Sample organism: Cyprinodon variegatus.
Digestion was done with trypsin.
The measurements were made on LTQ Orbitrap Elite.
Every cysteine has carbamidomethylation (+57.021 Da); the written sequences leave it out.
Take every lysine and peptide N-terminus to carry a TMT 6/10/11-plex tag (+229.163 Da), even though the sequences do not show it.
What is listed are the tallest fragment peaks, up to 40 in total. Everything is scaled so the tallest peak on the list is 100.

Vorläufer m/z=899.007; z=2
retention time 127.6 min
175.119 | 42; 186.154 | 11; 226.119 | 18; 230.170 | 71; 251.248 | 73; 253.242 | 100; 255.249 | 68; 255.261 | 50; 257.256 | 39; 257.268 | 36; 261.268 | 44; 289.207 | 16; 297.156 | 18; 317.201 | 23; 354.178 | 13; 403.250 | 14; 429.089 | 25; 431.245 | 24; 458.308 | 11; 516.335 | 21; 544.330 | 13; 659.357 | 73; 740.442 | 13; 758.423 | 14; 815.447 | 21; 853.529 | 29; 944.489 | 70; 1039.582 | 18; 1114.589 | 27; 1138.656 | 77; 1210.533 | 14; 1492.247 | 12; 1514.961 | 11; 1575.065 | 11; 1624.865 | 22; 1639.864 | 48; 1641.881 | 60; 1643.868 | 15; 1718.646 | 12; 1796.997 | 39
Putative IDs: {"SNIDVGEIGPQALVR": "99%"}
Modifications: only the fixed ones; Calculated mass: 1795.9995 Da; Bond coverage: 11 of 14; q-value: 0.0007; Source protein: Hemoglobin subunit epsilon 1 (A0A3Q2D152); Protein positions: 17-31; Cleavage: one end was not made by the enzyme
Interpreted peaks: 175.119 = y1; 230.170 = whole tag; 289.207 = a1; 297.156 = int PQA; 317.201 = b1; 354.178 = int GPQA; 403.250 = a2; 431.245 = b2; 458.308 = y4; 516.335 = a3; 544.330 = b3; 659.357 = b4; 740.442 = y7; 758.423 = b5; 815.447 = b6; 853.529 = y8; 944.489 = b7; 1039.582 = y10; 1114.589 = b9; 1138.656 = y11; 1796.997 = prec